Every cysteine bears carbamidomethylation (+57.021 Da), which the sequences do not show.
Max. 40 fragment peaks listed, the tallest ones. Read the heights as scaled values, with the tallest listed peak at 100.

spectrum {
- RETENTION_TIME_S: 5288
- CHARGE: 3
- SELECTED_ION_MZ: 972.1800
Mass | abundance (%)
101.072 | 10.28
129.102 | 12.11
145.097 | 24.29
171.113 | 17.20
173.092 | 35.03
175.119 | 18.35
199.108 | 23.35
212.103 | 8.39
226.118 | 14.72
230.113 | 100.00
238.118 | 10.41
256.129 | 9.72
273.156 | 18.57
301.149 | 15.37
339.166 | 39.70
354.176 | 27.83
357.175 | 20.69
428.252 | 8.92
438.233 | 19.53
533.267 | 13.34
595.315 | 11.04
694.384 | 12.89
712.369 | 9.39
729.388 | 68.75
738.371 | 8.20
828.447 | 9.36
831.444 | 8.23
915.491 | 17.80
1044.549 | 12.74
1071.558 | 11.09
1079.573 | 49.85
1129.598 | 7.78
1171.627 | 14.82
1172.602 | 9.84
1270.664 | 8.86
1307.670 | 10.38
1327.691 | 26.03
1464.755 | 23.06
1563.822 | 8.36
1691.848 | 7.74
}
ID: TAGAPTGTVPQQLQVHGVQQSVPVTQER as its M+1 isotope
Reliability: probable, 90%
Close rivals: -
Theoretical neutral mass: 2912.5104 Da
Share of listed intensity explained: 77%
Protein: MHC class II regulatory factor RFX1 (RFX1, P22670)
Neutral mass: 2913.518 Da (M+1 peak)
Peak labels: 230.11 [b3]; 729.39 [y6]; 1079.57 [y19²⁺]; 173.09 [b2]; 354.18 [internal PQQ]; 1327.69 [y12]; 145.10 [a2]; 199.11 [internal PT]; 1464.76 [y13]; 357.18 [internal PTGT]; 273.16 [a4]; 175.12 [y1]; 915.49 [y8]; 171.11 [internal PT-CO]; 301.15 [b4]; 226.12 [internal PQ]; 533.27 [y4]; 694.38 [internal PQQLQV]; 238.12 [internal PTG-H2O]; 101.07 [imm(Q)]; 256.13 [internal PTG]; 712.37 [y6-NH3]; 1270.66 [y11]; 212.10 [b3-H2O]; 1563.82 [y14]; 738.37 [b9-H2O]

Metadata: organism=Homo sapiens. The sample: material: peripheral blood mononuclear cells; treatment: inflammatory stimulation plus dexamethasone; extract: nuclear proteins; method: Q Exactive LC-MS/MS. Proteins were proteolysed with trypsin. Fragmentation was done with HCD.